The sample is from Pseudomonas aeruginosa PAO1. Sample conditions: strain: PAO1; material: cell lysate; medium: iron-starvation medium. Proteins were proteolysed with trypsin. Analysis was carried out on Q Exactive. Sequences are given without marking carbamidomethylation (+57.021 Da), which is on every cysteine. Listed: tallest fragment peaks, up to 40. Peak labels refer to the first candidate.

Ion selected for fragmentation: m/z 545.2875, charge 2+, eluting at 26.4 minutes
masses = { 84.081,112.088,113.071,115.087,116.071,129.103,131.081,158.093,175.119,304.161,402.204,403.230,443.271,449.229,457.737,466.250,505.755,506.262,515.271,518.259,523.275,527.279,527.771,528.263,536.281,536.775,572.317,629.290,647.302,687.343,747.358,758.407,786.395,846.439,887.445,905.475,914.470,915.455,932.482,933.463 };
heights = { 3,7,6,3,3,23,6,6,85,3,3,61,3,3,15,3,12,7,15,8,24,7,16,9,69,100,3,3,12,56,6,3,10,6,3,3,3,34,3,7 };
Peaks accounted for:
84.081 K-NH3 immonium
112.088 R-NH3 immonium
131.081 a2
158.093 y1-NH3
175.119 y1
304.161 y2
402.204 y6^2
403.230 y3
443.271 b4
449.229 b8-H2O^2
457.737 y7-NH3^2
466.250 y7^2
518.259 y4
536.281 prec-H2O^2
536.775 prec-NH3^2
572.317 b5
629.290 y5-H2O
647.302 y5
687.343 b6
914.470 y7-NH3
915.455 b8
Ranked matches:
1. GTKREDVER: 0.99
PTMs: none
Elemental formula: C43H76N16O17
Mass error: +2.8 ppm
Matched intensity: 74%
Bonds covered: 7 of 8
Source protein: Elongation factor Tu (tufA, P09591)
Neutral mass: 1088.560 Da